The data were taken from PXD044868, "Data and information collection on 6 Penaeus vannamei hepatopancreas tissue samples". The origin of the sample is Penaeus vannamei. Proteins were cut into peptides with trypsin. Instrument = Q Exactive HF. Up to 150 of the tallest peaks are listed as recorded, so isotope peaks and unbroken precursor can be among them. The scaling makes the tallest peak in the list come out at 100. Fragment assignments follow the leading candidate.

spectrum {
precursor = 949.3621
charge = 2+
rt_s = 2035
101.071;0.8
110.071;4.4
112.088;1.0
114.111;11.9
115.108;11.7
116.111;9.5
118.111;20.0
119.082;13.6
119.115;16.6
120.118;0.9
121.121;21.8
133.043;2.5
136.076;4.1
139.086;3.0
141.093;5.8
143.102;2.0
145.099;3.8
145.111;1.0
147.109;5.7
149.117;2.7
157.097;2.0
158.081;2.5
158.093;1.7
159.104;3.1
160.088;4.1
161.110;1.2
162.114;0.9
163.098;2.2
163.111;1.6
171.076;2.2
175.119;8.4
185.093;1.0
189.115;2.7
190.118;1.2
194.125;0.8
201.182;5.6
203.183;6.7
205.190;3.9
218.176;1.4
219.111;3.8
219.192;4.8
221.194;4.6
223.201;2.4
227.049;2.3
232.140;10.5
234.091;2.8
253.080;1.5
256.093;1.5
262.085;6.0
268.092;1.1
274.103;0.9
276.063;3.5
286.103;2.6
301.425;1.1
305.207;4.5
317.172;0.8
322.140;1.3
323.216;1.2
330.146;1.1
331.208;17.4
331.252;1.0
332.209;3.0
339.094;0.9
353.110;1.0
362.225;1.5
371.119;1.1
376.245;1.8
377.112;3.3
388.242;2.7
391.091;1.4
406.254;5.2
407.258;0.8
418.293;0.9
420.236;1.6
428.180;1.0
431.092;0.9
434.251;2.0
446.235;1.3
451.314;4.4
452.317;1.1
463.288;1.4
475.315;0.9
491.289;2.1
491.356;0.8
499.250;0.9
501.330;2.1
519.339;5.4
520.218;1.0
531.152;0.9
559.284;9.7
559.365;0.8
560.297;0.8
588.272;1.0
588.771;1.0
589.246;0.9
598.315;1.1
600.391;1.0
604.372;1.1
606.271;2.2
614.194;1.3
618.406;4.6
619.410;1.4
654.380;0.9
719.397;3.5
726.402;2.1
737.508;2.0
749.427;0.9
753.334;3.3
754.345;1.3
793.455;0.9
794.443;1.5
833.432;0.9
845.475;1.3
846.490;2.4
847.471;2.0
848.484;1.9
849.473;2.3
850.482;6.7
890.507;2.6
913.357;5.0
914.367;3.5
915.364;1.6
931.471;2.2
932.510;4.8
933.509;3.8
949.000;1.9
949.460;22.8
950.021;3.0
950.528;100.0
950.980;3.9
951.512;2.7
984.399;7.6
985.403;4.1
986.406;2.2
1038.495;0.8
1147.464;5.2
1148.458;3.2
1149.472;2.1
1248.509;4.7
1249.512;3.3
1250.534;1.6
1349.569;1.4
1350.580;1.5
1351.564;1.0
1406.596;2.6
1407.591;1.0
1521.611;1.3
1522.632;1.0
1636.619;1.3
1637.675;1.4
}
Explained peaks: y1 = 175.12, y3 = 331.21, y4 = 446.24, y5 = 606.27, y6 = 753.33, y7 = 913.36, y8 = 984.40, y9 = 1147.46, y10 = 1248.51, y11 = 1349.57, y12 = 1406.60, y13 = 1521.61, y14 = 1636.62, b2 = 262.09, b3 = 377.11, y1-NH3 = 158.09, y5-NH3 = 589.25, b5-H2O = 531.15, a2 = 234.09, DGT-H2O internal = 256.09, DGT internal = 274.10, C(cam)DD internal = 391.09, Imm-R-NH3 = 112.09, Imm-C(cam) = 133.04, Imm-Y = 136.08, tag reporter = 114.11, tag reporter = 115.11, tag reporter = 116.11, tag reporter = 118.11, tag reporter = 119.12, tag reporter = 120.12, tag reporter = 121.12, y3 M+1 = 332.21, y7 M+1 = 914.37, y7 M+2 = 915.36, y8 M+1 = 985.40, y8 M+2 = 986.41, y9 M+1 = 1148.46, y10 M+1 = 1249.51, y11 M+1 = 1350.58, y12 M+1 = 1407.59
Best hit: TC(cam)DDGTTYAC(cam)FC(cam)DGVR
Probability: 99%
Modified residues: carbamidomethylation on C2, carbamidomethylation on C10 and carbamidomethylation on C12
Intensity explained: 35%
Cleavages seen: 13 of 15
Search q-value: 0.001
From protein: Uncharacterized protein (C7M84_024882, A0A3R7NAP1)
Taxon: Penaeus vannamei
Measured neutral mass: 1896.710 Da
Residues whose order the peaks leave open: T1-C2, G14-V15